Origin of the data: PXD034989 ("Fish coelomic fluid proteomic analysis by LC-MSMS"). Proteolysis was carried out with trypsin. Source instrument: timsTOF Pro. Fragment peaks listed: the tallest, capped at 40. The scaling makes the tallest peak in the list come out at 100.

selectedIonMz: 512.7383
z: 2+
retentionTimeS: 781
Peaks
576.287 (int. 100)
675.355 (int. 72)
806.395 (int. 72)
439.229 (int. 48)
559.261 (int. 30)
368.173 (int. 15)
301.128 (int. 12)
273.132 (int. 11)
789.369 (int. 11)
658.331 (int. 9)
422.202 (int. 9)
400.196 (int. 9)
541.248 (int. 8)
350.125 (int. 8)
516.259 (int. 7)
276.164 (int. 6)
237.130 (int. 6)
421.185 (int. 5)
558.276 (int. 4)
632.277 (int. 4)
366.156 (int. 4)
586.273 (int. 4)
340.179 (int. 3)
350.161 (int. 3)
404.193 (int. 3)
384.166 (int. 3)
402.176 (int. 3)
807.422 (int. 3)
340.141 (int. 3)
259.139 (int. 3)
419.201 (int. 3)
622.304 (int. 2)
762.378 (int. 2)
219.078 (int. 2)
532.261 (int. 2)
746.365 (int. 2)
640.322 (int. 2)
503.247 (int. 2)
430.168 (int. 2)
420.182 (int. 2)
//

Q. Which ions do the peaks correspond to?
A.
b2 219.08
y2-NH3 259.14
internal HY-CO 273.13
y2 276.16
internal HY 301.13
b6-H2O 2+ 366.16
internal MVH 368.17
internal HYT-H2O 384.17
internal VHY 400.20
internal HYT 402.18
y3-NH3 422.20
y3 439.23
y4-H2O 558.28
y4-NH3 559.26
y4 576.29
y5-NH3 658.33
y5 675.36
y6-NH3 789.37
y6 806.40

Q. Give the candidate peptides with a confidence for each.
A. SMMVHYTR [secure]